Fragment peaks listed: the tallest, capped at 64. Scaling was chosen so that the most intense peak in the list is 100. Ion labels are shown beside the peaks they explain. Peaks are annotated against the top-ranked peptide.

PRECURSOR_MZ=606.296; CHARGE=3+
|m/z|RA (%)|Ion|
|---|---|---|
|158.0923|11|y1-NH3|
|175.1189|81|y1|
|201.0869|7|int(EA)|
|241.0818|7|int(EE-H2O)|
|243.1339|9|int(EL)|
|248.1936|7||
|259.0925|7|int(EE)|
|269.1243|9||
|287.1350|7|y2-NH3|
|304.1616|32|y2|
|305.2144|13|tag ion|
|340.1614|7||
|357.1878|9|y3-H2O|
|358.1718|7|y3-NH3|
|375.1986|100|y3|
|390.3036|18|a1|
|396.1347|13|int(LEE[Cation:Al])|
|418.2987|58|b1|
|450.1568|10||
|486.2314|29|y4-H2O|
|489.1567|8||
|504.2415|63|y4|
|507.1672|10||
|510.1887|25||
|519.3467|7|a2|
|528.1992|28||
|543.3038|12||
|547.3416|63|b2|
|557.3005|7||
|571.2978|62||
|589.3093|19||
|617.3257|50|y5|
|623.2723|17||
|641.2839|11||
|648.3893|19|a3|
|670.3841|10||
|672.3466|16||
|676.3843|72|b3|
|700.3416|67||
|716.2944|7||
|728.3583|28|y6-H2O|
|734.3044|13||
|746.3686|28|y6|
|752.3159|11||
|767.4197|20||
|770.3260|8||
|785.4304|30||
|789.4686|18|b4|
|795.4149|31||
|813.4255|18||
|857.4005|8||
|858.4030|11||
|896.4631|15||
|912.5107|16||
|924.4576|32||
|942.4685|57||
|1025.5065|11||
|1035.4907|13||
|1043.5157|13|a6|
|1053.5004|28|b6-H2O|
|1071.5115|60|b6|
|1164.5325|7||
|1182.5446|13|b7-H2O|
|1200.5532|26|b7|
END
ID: [TMTpro]-IEELEEELEAER + an aluminium ion in place of three protons (+23.958 Da) (site open) - 40%; [TMTpro]-IEELEEEIEAER and an aluminium ion in place of three protons (+23.958 Da), position not fixed by the fragments - 40%; [TMTpro]-IEELEEELEAER + an aluminium ion in place of three protons (+23.958 Da) (site open) - 5%
Observed mass: 1815.866 Da

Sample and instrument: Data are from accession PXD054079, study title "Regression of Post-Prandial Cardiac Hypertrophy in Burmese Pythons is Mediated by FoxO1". Sample: Python bivittatus. Proteolysis was carried out with trypsin. Mass spectrometer used: Q Exactive HF-X. Processing: isotope clusters collapsed and converted to charge 1; other peaks left as measured.